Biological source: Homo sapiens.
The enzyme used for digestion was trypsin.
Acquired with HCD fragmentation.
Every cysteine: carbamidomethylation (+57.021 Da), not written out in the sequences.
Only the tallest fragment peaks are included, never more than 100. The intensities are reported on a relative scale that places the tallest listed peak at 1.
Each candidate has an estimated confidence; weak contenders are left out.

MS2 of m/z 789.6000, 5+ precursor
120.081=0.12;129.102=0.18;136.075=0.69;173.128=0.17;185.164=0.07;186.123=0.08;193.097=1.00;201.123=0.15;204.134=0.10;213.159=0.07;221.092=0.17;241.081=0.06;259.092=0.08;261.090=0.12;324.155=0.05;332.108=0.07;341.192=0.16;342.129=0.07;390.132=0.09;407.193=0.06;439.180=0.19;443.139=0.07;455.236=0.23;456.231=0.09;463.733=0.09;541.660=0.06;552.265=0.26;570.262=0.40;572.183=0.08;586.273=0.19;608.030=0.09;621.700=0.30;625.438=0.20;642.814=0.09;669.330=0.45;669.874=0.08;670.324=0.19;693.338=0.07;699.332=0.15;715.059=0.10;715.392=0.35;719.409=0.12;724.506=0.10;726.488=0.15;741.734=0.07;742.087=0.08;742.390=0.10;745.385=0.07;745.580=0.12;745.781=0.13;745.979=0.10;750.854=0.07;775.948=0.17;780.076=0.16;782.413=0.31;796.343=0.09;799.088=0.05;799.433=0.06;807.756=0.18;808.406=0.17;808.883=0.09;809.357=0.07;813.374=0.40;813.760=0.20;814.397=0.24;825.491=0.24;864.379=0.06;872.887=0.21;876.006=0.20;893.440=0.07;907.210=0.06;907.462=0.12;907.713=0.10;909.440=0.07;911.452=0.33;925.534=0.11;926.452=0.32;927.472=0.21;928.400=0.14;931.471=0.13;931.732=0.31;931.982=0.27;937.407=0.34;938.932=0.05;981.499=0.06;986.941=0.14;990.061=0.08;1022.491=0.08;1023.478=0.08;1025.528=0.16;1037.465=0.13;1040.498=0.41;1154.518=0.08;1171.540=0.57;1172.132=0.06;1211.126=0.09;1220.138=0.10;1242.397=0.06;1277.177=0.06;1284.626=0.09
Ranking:
1. GYPPEDIFNLVGKKVLVTVEEDDTIMEELVDNHGK with an M+1 precursor: good
Modified residues: none
Chemical formula: C175H276N42O59S
Calculated monoisotopic mass: 3941.9609 Da
Bond coverage: 17 of 34
Residues whose order the peaks leave open: G1-Y2, P3-V17, E21-D22, G34-K35
Annotation: imm(F) at 120.081; y1-H2O at 129.102; imm(Y) at 136.075; int(VT-CO) at 173.128; int(LV-CO) at 185.164; y2-H2O at 186.123; a2 at 193.097; int(VT) at 201.123; y2 at 204.134; int(LV) at 213.159; b2 at 221.092; int(EE-H2O) at 241.081; int(EE) at 259.092; int(ME) at 261.090; int(PPE) at 324.155; int(DDT) at 332.108; y3 at 341.192; int(PED) at 342.129; int(MEE) at 390.132; int(PPED) at 439.180; y4 at 455.236; y8 2+ at 456.231; int(PPEDI) at 552.265; y5 at 570.262; y10 2+ at 586.273; y11 2+ at 642.814; y6 at 669.330; y12 2+ at 693.338; int(PPEDIF) at 699.332; y33 5+ at 745.385; y33 5+ iso1 at 745.580; y33 5+ iso2 at 745.781; y33 5+ iso3 at 745.979; y13 2+ at 750.854; y7 at 782.413; y15-NH3 2+ at 864.379; y15 2+ at 872.887; y8-H2O at 893.440; y8 at 911.452; y16-H2O 2+ at 928.400; y16 2+ at 937.407; y17 2+ at 986.941; y9-H2O at 1022.491; y9-NH3 at 1023.478; y18 2+ at 1037.465; y9 at 1040.498; y10-NH3 at 1154.518; y10 at 1171.540; y11 at 1284.626